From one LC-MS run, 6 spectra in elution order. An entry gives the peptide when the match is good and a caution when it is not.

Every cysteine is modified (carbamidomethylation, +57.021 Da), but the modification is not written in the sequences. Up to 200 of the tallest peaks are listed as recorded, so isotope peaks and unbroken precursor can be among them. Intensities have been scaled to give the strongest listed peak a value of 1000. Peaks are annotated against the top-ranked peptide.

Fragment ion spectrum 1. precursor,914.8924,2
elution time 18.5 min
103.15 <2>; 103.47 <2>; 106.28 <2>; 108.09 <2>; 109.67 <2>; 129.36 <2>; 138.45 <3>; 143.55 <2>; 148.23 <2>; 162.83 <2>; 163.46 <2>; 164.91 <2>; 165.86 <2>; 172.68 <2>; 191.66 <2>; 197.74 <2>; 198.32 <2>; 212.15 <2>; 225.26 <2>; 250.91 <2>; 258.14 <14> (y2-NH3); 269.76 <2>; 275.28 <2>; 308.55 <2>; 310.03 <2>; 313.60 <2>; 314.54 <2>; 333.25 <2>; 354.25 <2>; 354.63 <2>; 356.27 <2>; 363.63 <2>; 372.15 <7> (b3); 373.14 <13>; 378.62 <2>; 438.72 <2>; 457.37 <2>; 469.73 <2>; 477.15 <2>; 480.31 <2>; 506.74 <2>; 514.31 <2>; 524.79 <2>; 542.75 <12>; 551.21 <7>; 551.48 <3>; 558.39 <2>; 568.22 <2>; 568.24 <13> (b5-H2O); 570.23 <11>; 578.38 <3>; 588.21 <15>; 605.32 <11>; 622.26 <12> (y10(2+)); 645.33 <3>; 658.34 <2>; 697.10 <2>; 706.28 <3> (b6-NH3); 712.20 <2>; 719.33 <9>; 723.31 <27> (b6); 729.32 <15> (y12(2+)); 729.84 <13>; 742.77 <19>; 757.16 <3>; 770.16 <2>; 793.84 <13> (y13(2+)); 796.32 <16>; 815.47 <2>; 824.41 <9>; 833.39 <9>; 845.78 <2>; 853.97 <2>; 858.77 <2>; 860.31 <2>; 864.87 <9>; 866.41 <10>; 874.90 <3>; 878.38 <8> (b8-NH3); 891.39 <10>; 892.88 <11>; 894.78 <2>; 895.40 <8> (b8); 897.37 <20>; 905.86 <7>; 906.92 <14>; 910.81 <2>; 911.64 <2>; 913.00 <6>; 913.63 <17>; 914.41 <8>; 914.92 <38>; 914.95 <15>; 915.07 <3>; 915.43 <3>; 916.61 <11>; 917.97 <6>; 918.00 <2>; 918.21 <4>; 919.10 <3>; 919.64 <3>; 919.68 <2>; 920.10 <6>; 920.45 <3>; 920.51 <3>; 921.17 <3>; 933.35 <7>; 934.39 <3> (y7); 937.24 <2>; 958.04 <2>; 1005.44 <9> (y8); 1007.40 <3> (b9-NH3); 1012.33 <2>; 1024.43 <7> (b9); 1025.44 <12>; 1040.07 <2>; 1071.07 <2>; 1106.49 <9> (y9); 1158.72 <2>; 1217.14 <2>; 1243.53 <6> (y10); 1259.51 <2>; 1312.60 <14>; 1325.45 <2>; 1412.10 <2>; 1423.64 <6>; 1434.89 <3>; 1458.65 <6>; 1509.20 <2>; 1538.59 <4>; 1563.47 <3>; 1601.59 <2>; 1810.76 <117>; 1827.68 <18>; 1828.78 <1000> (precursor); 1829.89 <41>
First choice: NQEDVHTAES(ph)ISYQK
Est. probability: 25%
Alternative assignments: NQEDVHTAESISY(ph)QK 25%; NQEDVHTAESIS(ph)YQK 20%; NQEDVHT(ph)AESISYQK 20%
Observed mass: 1827.770 Da

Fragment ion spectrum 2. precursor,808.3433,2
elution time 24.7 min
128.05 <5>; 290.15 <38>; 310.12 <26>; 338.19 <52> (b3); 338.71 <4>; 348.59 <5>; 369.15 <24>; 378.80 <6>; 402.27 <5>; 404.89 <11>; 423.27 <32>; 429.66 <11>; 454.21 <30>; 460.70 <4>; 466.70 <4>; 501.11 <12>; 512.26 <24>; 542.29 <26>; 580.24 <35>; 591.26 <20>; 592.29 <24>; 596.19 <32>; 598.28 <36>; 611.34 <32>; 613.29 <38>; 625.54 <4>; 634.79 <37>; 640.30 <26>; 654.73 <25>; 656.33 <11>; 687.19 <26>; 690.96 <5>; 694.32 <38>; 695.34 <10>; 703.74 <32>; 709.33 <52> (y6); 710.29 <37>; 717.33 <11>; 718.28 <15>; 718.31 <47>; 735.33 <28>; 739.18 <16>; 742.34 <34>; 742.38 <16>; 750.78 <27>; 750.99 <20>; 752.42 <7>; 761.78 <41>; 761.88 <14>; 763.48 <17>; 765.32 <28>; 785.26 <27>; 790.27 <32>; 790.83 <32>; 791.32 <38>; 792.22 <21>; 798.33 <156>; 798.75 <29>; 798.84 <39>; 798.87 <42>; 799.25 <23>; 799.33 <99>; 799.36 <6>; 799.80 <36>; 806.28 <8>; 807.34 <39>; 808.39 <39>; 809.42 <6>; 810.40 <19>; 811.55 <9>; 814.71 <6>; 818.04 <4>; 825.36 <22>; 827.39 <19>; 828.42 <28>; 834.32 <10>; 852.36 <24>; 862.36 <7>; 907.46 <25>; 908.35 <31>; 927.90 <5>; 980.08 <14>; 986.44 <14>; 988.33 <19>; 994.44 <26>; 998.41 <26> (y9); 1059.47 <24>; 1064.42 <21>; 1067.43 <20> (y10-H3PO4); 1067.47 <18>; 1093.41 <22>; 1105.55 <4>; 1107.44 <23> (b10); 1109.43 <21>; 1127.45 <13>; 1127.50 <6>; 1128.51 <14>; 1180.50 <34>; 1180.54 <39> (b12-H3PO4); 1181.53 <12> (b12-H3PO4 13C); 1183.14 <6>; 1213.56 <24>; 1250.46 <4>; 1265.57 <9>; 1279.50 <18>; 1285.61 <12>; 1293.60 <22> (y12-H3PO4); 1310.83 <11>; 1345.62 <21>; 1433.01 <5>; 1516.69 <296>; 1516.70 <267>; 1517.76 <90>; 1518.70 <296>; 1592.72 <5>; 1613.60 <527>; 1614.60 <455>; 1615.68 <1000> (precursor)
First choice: SHLLS(ph)SSDAEGNYR
Est. probability: 75%
Alternative assignments: S(ph)HLLSSSDAEGNYR 5%; anything else 20%
Observed mass: 1614.672 Da

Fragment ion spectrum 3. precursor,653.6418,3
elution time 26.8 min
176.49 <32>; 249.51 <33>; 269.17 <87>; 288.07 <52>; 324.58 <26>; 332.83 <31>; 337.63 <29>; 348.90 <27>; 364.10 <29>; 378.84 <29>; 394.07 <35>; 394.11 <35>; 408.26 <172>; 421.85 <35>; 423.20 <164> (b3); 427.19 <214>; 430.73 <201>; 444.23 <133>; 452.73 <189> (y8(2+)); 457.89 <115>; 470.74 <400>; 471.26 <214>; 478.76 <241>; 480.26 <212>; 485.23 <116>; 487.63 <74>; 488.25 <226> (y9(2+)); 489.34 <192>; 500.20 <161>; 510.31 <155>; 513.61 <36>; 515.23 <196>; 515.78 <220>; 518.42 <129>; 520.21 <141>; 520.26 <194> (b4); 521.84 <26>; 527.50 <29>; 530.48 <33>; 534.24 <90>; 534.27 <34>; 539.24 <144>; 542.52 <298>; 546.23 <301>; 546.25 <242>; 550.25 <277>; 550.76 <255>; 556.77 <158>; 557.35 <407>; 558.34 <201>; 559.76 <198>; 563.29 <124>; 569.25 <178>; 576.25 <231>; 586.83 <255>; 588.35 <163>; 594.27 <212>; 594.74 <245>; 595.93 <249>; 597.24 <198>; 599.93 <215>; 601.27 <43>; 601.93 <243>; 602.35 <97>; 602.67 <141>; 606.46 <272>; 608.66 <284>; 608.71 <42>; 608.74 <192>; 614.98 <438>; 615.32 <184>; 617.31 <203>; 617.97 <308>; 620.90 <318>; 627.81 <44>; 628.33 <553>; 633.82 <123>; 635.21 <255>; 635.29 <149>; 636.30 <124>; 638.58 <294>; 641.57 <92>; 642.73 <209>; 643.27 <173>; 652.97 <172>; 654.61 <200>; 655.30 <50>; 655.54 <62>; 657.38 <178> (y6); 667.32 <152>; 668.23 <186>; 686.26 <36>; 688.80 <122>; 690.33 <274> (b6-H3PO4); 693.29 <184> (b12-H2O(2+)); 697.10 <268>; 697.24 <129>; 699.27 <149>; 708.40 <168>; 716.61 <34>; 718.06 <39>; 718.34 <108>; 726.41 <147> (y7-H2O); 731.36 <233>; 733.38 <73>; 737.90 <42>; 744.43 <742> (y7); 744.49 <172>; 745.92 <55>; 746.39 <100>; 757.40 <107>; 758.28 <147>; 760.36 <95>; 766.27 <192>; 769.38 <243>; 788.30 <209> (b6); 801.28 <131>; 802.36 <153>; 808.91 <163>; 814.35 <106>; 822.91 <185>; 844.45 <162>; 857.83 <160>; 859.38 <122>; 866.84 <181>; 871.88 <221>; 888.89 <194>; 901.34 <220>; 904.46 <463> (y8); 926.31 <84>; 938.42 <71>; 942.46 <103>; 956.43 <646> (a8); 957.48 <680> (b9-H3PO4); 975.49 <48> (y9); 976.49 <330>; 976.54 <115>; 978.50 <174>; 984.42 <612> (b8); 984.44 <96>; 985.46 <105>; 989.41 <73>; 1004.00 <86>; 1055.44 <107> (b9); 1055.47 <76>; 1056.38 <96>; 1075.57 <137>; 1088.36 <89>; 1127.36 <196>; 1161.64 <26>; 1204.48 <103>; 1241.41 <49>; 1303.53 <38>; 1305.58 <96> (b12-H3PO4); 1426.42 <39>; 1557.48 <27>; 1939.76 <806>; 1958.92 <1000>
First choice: LKT(ph)PST(ph)PVACSTPAQLK
Est. probability: 55%
Alternative assignments: LKT(ph)PS(ph)TPVACSTPAQLK 30%; anything else 15%
Observed mass: 1957.904 Da

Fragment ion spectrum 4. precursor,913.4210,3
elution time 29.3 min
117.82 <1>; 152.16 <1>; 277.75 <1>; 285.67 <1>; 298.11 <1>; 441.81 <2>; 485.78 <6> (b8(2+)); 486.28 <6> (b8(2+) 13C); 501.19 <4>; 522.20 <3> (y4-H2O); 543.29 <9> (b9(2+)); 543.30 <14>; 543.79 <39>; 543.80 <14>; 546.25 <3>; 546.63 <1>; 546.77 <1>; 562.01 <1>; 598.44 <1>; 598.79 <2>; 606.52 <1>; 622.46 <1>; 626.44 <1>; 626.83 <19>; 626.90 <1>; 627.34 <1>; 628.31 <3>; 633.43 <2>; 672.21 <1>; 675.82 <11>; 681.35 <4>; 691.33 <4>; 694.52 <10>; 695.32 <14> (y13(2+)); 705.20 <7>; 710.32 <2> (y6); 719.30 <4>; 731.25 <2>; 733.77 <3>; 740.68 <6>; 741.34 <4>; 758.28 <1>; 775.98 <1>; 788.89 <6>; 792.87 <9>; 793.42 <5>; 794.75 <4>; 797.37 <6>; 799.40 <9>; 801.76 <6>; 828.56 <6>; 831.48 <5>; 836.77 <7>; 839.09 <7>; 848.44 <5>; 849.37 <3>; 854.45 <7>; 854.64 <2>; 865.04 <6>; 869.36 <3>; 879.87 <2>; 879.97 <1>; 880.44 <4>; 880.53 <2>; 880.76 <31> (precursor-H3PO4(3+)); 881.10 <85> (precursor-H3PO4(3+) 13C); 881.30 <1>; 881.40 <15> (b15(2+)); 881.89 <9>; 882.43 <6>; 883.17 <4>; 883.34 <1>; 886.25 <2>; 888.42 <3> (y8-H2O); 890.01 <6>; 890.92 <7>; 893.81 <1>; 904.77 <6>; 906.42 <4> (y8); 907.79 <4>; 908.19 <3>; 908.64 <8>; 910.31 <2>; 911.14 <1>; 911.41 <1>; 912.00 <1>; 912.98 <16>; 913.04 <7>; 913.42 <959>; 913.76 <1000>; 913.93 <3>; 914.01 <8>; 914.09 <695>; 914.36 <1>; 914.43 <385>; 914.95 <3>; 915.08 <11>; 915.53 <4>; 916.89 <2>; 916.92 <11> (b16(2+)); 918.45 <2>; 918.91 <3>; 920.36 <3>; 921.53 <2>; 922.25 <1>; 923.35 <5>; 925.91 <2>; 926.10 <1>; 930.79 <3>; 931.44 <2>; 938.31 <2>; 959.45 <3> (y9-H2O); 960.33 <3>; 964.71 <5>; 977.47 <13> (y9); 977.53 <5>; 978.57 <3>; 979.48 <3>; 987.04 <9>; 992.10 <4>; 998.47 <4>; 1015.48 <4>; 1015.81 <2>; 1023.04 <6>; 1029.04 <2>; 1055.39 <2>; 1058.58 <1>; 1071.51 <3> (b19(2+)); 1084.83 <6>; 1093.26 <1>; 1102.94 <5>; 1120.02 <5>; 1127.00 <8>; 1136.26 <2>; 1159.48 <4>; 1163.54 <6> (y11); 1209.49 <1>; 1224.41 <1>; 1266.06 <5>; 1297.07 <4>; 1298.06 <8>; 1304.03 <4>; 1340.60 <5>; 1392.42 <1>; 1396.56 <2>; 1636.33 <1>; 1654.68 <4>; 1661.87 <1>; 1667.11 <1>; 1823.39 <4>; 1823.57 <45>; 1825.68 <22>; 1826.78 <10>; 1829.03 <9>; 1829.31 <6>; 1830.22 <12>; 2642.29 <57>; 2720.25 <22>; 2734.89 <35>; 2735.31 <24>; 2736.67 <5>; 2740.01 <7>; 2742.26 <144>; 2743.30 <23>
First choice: RLEQTSVRDPS(ph)PEADAPVLGS(ph)PEK
Est. probability: 90%
Precursor error: +1.8 ppm | Bond coverage: 8 of 23 | Observed mass: 2737.241 Da | Order taken from the database: R1-R8, P10-S11, P12-E13, A14-D15, P17-V18, G20-K24

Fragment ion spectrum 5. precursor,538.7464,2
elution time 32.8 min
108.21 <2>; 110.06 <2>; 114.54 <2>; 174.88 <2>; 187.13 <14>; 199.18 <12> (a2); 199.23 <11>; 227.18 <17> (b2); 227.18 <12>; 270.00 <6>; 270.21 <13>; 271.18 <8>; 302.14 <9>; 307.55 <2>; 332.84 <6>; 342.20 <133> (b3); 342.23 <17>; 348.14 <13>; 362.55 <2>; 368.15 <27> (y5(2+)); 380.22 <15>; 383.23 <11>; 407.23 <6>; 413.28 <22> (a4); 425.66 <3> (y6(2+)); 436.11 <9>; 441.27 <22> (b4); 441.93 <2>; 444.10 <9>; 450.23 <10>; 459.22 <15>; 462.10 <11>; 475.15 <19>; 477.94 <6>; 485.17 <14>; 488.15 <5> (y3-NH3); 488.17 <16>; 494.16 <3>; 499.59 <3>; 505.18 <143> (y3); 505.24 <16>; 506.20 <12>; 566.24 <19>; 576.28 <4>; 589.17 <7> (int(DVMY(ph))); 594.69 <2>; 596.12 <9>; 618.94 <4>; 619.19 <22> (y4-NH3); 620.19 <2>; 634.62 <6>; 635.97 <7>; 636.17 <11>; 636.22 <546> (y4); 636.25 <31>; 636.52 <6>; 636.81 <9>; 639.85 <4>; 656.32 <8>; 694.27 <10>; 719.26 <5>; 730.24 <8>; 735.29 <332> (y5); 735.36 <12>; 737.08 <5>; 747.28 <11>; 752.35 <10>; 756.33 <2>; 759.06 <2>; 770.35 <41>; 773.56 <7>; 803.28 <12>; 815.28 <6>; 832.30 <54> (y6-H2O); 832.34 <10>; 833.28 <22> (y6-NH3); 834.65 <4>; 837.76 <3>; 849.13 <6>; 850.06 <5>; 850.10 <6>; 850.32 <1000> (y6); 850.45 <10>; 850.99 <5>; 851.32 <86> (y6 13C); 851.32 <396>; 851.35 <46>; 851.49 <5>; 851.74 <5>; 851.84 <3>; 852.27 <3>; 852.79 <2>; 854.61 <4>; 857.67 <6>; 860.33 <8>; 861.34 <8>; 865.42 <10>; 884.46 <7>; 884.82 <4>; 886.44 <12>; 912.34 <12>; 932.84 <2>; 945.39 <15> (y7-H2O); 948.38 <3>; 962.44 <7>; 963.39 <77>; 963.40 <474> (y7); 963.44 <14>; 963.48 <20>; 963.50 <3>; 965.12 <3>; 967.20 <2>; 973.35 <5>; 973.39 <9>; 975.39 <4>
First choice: ILDVMY(ph)SR
Est. probability: 99%
Precursor error: +0.8 ppm | Bond coverage: 5 of 7 | Observed mass: 1075.478 Da | Order taken from the database: Y6-R8

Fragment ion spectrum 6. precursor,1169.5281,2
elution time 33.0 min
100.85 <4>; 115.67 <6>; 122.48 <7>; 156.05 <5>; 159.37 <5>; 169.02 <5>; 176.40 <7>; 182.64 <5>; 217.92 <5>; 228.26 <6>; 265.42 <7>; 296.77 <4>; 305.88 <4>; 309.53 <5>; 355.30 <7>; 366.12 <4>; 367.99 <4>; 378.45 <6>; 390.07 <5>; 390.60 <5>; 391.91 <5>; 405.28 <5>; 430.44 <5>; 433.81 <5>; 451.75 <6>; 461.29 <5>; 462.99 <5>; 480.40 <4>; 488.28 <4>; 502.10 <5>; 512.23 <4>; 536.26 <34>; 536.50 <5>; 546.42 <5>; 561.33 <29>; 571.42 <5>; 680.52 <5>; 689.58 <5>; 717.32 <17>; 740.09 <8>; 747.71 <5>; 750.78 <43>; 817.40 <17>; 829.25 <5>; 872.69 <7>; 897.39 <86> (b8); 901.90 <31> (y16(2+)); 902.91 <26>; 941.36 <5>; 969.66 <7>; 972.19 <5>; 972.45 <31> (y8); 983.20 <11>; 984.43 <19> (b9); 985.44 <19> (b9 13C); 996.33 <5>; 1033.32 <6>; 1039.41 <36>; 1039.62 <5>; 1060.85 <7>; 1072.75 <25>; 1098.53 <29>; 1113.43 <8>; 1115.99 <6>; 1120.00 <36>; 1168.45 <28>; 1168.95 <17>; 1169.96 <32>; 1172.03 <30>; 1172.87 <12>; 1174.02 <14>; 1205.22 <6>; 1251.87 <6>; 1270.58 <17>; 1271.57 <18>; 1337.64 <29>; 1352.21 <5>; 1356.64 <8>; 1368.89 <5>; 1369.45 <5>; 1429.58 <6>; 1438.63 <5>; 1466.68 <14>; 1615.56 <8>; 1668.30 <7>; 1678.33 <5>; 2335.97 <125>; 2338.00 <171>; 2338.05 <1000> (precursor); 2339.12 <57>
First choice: YSPTSPTYSPTSPVYTPTS(ph)PK
Est. probability: 25%
Alternative assignments: YSPTSPTYSPTSPVY(ph)TPTSPK 15%; YSPTSPTYSPTSPVYT(ph)PTSPK 10%; anything else 50%
Observed mass: 2337.042 Da

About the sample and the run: The biological source of the sample is Homo sapiens. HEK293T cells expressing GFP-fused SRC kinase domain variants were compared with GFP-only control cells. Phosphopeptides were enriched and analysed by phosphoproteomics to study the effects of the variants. The sample: strain: HEK293T; material: cell lysate; extract: TiO2 phosphopeptide enrichment. Proteins were proteolysed with trypsin.